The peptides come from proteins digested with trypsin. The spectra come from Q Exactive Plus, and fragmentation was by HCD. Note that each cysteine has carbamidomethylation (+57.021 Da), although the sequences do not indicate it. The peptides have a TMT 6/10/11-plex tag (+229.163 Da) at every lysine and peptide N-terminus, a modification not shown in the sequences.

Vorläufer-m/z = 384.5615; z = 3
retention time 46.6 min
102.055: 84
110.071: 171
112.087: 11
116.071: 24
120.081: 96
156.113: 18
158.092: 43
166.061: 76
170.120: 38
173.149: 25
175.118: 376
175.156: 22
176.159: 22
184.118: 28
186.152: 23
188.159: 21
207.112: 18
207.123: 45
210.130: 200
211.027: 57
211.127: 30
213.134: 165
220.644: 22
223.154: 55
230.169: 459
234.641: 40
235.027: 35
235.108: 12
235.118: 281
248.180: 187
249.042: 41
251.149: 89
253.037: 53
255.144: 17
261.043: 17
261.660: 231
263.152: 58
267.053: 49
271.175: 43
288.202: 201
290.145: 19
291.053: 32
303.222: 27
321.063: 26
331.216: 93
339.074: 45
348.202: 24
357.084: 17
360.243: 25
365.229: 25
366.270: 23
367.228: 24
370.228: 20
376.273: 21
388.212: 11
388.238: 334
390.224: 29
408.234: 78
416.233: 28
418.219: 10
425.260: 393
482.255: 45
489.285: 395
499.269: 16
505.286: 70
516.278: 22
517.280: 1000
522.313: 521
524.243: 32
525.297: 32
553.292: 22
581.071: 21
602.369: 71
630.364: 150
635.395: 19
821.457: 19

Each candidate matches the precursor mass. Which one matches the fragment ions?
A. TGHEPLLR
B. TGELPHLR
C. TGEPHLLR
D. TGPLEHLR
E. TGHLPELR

Which one? B, TGELPHLR.

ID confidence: confident, 99%
Matched peaks: 175.118 (y1), 288.202 (y2), 425.260 (y3), 213.134 (y3++), 522.313 (y4), 261.660 (y4++), 635.395 (y5), 821.457 (y7), 331.216 (b1), 388.238 (b2), 517.280 (b3), 630.364 (b4), 489.285 (b7++), 158.092 (y1-NH3), 271.175 (y2-NH3), 408.234 (y3-NH3), 505.286 (y4-NH3), 370.228 (b2-H2O), 499.269 (b3-H2O), 303.222 (a1), 360.243 (a2), 602.369 (a4), 207.123 (internal-PH-CO), 223.154 (internal-HL-CO), 235.118 (internal-PH), 251.149 (internal-HL), 348.202 (internal-LPH), 102.055 (immonium E), 110.071 (immonium H), 112.087 (immonium R-NH3), 230.169 (cleaved tag)